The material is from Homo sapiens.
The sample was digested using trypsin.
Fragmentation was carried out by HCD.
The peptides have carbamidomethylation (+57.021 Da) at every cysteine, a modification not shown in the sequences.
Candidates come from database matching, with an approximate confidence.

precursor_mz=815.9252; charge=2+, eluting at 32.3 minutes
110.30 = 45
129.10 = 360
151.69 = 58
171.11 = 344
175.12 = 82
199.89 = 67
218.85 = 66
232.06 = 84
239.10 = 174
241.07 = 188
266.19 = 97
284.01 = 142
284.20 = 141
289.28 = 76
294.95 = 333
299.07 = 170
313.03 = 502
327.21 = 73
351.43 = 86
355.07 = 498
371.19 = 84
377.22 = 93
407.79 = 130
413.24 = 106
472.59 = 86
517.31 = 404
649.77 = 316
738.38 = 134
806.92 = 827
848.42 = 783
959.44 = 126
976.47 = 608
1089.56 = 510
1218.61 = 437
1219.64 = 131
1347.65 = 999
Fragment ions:
y1 175.12
y4 517.31
y7 848.42
y8 976.47
y9 1089.56
y10 1218.61
y11 1347.65
y12^2+ 738.38
b2 284.20
b3 413.24
b2-H2O 266.19
p-H2O^2+ 806.92
Peptide: [+42.0106]-LKEELQSEDLQTR
P(correct): 0.99
Could also be: none
PTMs: acetylation on the N-terminus; Error: +9.1 ppm; Matched intensity: 55%; Bonds covered: 8 of 12; Protein: Radial spoke head 14 homolog (RSPH14, Q9UHP6); Residues: 31-43; Observed mass: 1629.836 Da; Order taken from the database: S7-D9, L10-T12